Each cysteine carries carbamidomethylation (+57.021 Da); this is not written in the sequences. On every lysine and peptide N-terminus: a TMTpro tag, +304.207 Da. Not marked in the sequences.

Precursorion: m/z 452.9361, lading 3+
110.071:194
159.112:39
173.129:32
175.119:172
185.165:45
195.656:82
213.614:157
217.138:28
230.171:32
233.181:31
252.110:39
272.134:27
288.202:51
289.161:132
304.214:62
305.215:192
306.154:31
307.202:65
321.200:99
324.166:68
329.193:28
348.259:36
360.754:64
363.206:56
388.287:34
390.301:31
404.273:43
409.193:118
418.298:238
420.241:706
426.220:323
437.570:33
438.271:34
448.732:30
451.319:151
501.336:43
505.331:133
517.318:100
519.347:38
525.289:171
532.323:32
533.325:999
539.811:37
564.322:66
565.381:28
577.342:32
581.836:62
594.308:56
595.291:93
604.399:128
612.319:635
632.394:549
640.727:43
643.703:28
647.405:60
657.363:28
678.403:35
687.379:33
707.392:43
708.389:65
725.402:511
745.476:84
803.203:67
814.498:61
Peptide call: DLVLSVHNR (0.99)
Modifications: only the fixed ones
Elemental formula: C53[13C]7H102N16[15N]2O17
Precursor mass error: +1.4 ppm
Bond coverage: 8 of 8
From protein: Spliceosome associated factor 3, U4/U6 recycling protein (SART3, Q15020)
Position in protein: 362-370
Order taken from the database: none
Marked peaks:
m/z 533.325: b2
m/z 420.241: b1
m/z 612.319: y5
m/z 632.394: b3
m/z 725.402: y6
m/z 426.220: y3
m/z 110.071: Imm-H
m/z 305.215: cleaved tag
m/z 175.119: y1
m/z 525.289: y4
m/z 213.614: y3^2+
m/z 505.331: a2
m/z 289.161: y2
m/z 604.399: a3
m/z 409.193: y3-NH3
m/z 595.291: y5-NH3
m/z 745.476: b4
m/z 324.166: internal SVH
m/z 814.498: b5-H2O
m/z 594.308: y5-H2O
m/z 363.206: y6^2+
m/z 707.392: y6-H2O
m/z 252.110: internal HN
m/z 306.154: internal SVH-H2O
m/z 272.134: y2-NH3

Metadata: The specimen is from Homo sapiens. Digestion was done with trypsin. MS instrument: Orbitrap Astral | fragmentation: HCD.